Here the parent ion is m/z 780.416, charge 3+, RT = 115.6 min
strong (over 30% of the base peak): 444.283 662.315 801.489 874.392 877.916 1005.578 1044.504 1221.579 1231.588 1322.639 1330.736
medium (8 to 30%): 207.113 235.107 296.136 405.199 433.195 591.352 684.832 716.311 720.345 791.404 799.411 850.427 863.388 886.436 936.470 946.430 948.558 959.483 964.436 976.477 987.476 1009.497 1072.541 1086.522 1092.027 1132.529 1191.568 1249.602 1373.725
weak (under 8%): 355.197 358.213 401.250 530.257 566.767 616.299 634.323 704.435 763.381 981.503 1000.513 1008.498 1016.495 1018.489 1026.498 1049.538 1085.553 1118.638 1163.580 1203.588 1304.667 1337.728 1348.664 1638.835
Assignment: SFLPEKSGYPDIGFPLFPLSK (probable, 90%)
Modifications: none
Molecular formula: C114H167N23O30
Monoisotopic mass: 2338.2249 Da
Matched intensity: 39%
Cleavages seen: 9 of 20
Taxon: Mus musculus
Order not shown by the fragments: S1-F2, L3-Y9, P10-D11, P18-K21
Peak assignments: 207.113 a2; 235.107 b2; 355.197 int(PEK); 358.213 int(FLP); 401.250 y7²⁺; 444.283 y4; 530.257 int(PDIGF); 591.352 y5; 662.315 int(PEKSGY); 704.435 y6; 801.489 y7; 948.558 y8; 981.503 a9; 1005.578 y9; 1009.497 b9; 1221.579 b11; 1330.736 y12

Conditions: Organism(s): Mus musculus. Recorded for this sample: strain: CBB6F1; material: mandible (dentary); genotype: wild type; treatment: post-mortem at 21 °C; time: 24 h post-mortem. Enzyme: trypsin. Measured on Q Exactive.